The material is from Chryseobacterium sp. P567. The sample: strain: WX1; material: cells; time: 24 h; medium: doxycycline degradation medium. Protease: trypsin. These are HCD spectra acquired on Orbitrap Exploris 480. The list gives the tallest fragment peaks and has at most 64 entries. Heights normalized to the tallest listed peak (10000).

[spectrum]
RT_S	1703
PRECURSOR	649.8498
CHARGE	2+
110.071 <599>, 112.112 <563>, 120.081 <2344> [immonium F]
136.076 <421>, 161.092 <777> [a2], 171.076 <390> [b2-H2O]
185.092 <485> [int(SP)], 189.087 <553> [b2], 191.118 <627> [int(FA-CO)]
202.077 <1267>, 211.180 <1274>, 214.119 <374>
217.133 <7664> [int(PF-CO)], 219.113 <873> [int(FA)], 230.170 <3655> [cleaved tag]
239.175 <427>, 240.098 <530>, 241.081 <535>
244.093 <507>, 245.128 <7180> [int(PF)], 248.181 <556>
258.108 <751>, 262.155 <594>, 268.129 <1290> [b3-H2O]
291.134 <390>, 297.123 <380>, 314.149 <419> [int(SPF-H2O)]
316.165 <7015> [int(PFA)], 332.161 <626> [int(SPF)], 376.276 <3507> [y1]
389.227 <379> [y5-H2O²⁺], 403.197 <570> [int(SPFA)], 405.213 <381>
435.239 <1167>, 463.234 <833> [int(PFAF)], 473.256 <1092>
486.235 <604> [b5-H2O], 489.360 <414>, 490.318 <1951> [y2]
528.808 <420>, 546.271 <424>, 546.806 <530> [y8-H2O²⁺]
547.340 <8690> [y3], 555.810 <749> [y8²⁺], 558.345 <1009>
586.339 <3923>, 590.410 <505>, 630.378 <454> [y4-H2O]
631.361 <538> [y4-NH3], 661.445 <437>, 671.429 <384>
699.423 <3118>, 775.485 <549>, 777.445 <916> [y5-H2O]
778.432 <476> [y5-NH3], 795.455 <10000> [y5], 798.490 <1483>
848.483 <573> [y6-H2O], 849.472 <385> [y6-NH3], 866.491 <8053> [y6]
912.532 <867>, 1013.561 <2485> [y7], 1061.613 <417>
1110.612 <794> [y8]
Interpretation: TSPFAFTGNK[TMT6plex], probability 99%
Modifications: a TMT 6/10/11-plex tag on K10
Elemental formula: C57[13C]4H92N13[15N]O17
Error: -1.5 ppm
Share of listed intensity explained: 75%
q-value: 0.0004
Precursor neutral mass: 1297.685 Da